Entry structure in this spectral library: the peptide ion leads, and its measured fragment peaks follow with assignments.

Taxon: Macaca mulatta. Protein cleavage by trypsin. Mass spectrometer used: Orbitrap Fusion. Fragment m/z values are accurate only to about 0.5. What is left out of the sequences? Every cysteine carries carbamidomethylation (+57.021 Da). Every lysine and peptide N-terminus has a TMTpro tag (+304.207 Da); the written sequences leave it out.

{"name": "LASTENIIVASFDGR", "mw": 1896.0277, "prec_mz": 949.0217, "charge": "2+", "mz": [418.22, 419.21, 489.25, 565.26, 576.29, 581.24, 652.29, 653.28, 728.36, 740.89, 751.34, 752.27, 763.66, 764.04, 769.31, 769.68, 770.02, 770.38, 770.90, 771.43, 790.34, 790.89, 806.32, 864.18, 864.48, 871.93, 920.44, 931.31, 940.00, 940.52, 1033.51, 1034.34, 1091.52, 1146.60, 1147.51, 1154.12, 1154.61, 1160.61, 1220.57, 1221.55, 1245.65, 1246.46, 1316.66, 1317.73, 1321.58, 1322.64, 1408.64, 1409.58, 1479.69, 1480.69, 1481.71, 1665.78, 1666.83, 1667.74, 1735.81, 1736.91, 1737.80, 1738.81, 1739.78, 1740.26, 1740.83, 1741.74, 1742.71, 1743.82], "abundance": [84, 34, 88, 37, 33, 57, 103, 42, 68, 35, 75, 34, 44, 82, 87, 1000, 338, 121, 91, 36, 129, 57, 39, 39, 29, 39, 60, 69, 34, 75, 112, 40, 58, 120, 86, 86, 104, 41, 50, 37, 116, 38, 63, 58, 53, 34, 111, 123, 209, 176, 44, 132, 108, 63, 76, 100, 90, 100, 100, 33, 107, 132, 124, 69], "ion": ["b(1)", "", "b(2)", "", "b(3)", "y(5)", "y(6)", "y(6) 13C", "", "", "y(7)", "y(7) 13C", "", "", "", "", "", "", "", "", "", "", "b(5)", "", "y(8)", "", "b(6)", "", "precursor-18^2+", "", "b(7)", "b(7) 13C", "y(10)", "b(8)", "b(8) 13C", "", "", "", "y(11)", "y(11) 13C", "b(9)", "b(9) 13C", "b(10)", "b(10) 13C", "y(12)", "y(12) 13C", "y(13)", "y(13) 13C", "y(14)", "y(14) 13C", "", "b(13)", "b(13) 13C", "", "", "", "", "", "", "", "", "", "", ""]}
Certainty: firm, 99%